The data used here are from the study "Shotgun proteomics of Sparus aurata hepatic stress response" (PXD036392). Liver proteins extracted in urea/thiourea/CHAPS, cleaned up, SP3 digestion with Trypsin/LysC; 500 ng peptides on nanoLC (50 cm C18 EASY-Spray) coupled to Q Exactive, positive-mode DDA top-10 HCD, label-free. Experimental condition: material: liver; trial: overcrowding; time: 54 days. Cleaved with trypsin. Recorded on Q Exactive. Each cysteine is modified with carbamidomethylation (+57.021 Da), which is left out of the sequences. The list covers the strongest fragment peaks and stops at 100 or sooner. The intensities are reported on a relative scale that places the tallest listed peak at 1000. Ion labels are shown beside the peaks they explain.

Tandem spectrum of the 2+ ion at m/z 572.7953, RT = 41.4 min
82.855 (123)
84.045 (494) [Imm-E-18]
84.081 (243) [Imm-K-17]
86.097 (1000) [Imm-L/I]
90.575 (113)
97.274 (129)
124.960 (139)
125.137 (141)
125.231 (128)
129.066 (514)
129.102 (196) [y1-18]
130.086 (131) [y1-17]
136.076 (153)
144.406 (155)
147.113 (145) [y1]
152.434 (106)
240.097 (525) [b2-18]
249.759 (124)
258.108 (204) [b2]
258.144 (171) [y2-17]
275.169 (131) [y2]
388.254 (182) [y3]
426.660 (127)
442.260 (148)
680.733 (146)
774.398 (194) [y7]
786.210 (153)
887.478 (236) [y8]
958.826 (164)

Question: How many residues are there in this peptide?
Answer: Its length is 10 residues.

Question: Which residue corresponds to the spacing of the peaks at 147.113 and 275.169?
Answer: A difference of 128.056 is observed; it matches glutamine (Q), residue mass 128.059.

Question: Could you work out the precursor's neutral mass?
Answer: In daltons, 1143.576, from (m/z − 1.00728) × 2.

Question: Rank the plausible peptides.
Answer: EQLGDDVIQK (almost certain, 99%)